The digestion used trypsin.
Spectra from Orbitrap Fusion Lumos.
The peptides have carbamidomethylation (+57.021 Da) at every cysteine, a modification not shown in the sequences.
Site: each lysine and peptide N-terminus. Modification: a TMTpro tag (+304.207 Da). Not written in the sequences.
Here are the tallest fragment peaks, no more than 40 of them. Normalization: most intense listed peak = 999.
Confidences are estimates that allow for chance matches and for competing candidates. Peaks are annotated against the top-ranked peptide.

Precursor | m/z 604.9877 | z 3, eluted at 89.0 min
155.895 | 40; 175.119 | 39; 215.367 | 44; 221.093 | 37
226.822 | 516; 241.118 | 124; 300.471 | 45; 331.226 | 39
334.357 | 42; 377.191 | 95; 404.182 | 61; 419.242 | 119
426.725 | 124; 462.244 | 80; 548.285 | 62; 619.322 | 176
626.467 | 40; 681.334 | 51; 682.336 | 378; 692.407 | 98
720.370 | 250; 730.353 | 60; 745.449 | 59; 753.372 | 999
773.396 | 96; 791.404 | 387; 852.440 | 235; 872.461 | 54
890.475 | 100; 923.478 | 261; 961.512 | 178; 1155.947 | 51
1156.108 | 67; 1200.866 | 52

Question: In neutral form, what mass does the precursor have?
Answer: Evaluating 3 × (m/z − 1.00728) gives 1811.941 Da.

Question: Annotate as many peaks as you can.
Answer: 753.372 [b4], 791.404 [y7], 682.336 [b3], 923.478 [b6], 720.370 [y6], 852.440 [b5], 961.512 [y9], 619.322 [y5], 419.242 [y3], 890.475 [y8], 773.396 [y7-H2O], 548.285 [y4], 872.461 [y8-H2O], 681.334 [y13++], 175.119 [y1]

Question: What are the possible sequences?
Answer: {"FDDAVAVATAEMLR": "secure"}

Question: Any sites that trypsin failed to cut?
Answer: Missed sites: 0.

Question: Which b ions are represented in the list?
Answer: b3, b4, b5 and b6.

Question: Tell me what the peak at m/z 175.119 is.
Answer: m/z 175.119 corresponds to y1, i.e. the last residue (R), charge 1+.